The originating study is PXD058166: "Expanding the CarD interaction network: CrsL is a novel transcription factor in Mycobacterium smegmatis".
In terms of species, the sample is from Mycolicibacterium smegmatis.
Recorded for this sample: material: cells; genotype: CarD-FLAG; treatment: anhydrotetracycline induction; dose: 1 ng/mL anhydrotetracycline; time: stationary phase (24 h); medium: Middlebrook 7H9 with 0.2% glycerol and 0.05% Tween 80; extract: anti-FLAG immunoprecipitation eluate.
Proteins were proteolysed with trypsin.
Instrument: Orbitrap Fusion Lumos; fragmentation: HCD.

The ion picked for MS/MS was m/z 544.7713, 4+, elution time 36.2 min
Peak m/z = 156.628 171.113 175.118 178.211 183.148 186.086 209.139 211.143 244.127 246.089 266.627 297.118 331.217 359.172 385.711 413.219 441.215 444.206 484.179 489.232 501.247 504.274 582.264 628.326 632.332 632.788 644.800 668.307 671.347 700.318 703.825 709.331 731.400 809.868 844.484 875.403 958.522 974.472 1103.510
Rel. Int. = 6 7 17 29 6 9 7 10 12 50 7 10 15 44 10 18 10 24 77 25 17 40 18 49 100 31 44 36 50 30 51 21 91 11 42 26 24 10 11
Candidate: HISYVAVAATADSLTDDDRR
Match confidence: 90%
Formula: C91H146N28O34
Intensity explained: 26%
Bond coverage: 9 of 19
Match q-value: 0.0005
Residues whose order the peaks leave open: H1-Y4, V5-A6, A11-D12, S13-D18
Fragment assignments:
175.118  y1
244.127  int(AAT)
331.217  y2
385.711  b7^2
489.232  y8^2
501.247  b4
582.264  y10^2
632.788  y11^2
668.307  y12^2
671.347  b6
703.825  y13^2
Likely also present: MNLVQSIER/2 at m/z 545.29, with b2 246.089, b3 359.172, y4 504.274, y5 632.332, y6 731.400, y7 844.484, y8 958.522